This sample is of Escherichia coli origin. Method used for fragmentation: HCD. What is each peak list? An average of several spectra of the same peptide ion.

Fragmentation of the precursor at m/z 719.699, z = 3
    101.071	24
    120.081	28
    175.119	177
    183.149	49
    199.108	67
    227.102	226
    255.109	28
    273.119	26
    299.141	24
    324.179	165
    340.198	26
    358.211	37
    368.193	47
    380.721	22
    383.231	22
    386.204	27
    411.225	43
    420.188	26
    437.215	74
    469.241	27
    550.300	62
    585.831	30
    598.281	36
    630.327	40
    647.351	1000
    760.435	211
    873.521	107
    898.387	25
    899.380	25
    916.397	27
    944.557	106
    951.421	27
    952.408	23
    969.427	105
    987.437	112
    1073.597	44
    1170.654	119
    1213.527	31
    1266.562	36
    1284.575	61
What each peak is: 175.119 y1 +R, 437.215 y3 +FD, 550.300 y4 +L, 647.351 y5 +P, 324.179 y5²⁺, 760.435 y6 +L, 380.721 y6²⁺, 873.521 y7 +L, 944.557 y8 +A, 1073.597 y9 +E, 1170.654 y10 +P, 585.831 y10²⁺, 273.119 b4, 386.204 b5 +L, 916.397 b10, 987.437 b11 +A, 1213.527 b13 +PE, 1284.575 b14 +A, 420.188 y3-NH3, 630.327 y5-NH3, 255.109 b4-H2O, 368.193 b5-H2O, 469.241 b6-H2O, 598.281 b7-H2O, 898.387 b10-H2O, 899.380 b10-NH3, 969.427 b11-H2O, 1266.562 b14-H2O, 358.211 a5, 199.108 int. PE-CO, 227.102 int. PE, 411.225 int. PEAL, 101.071 immonium Q, 120.081 immonium F
Match: GGTGLTEGDQAPEALLPLFDR (0.99)
PTMs: none
Intensity explained: 95%
Source protein: Molybdenum cofactor biosynthesis protein B (moaB, P0AEZ9)
Residues: 77-97
Taxon: Escherichia coli